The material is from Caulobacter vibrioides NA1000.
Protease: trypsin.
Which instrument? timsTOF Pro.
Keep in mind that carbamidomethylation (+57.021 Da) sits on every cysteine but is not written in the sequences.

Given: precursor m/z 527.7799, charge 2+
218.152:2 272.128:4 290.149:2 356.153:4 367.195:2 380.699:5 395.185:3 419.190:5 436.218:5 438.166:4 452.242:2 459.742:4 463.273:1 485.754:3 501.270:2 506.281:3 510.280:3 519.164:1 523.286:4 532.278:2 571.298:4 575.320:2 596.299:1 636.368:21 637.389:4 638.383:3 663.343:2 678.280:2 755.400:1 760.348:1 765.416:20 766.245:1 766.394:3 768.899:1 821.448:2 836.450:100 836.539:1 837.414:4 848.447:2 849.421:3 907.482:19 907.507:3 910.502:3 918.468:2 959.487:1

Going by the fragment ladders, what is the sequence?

Precursor record: m/z 527.7799 | charge 2+ | neutral mass 1053.545 Da.

From the C-terminus, the y series, with water plus one proton (19.018) as its origin:
y 452.242: +433.224 = a stretch that the mass alone does not identify
y 523.286: +71.044 = A
y 636.368: +113.082 = L/I
y 765.416: +129.048 = E
y 836.450: +71.034 = A
y 907.482: +71.032 = A
Delta (MH+ - last y): 147.07 = F

b-ion series, N-terminus onward, starting at 1.007 (a proton):
b 290.149: +289.142 = a stretch that the mass alone does not identify
b 419.190: +129.041 = E
b 532.278: +113.088 = L/I

Together the steps give FAAELA{433.224}, with each open stretch written as its mass. L = Leu or Ile.

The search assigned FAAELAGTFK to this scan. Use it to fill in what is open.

Gap 433.224 -> GTFK (433.233)
The peptide's calculated mass is 1053.549 Da.

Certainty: confident
Peak labels:
290.15,b3
419.19,b4
452.24,y4
523.29,y5
532.28,b5
636.37,y6
765.42,y7
836.45,y8
907.48,y9